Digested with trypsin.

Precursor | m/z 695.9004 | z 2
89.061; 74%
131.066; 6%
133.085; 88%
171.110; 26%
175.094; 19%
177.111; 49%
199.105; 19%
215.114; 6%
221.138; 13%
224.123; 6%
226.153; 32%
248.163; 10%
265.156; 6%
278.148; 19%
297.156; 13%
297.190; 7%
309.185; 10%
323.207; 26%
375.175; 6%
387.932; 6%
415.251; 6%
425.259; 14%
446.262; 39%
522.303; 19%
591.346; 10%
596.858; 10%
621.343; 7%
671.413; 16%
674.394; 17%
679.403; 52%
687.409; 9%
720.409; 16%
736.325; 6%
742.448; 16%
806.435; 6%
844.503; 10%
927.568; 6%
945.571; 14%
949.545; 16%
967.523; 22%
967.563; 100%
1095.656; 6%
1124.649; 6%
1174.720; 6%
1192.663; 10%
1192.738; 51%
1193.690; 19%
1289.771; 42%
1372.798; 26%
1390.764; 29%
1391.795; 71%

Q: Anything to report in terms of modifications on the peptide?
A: No, none.

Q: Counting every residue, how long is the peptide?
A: Its length is 13 residues.

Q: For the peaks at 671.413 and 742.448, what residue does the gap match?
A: Delta = 71.035; match: alanine (A) (residue mass 71.037).

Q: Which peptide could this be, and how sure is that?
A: TPPKPQAPKPTTK (firm)

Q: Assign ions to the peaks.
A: 171.110 a2, 199.105 b2, 248.163 y2, 278.148 b3-H2O, 297.156 int PQA, 323.207 int PPK, 446.262 y4, 522.303 int PKPQA, 596.858 y11^2, 671.413 y6, 720.409 b7, 742.448 y7, 949.545 y9-H2O, 967.563 y9, 1095.656 y10, 1289.771 y12

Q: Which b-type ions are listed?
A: b2 and b7.

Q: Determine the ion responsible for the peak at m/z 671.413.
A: Peak at m/z 671.413, assigned y6: the last 6 residues (PKPTTK), charge 1+.

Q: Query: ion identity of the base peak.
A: m/z 967.563 is labelled y9, which refers to the last 9 residues (PQAPKPTTK), charge 1+.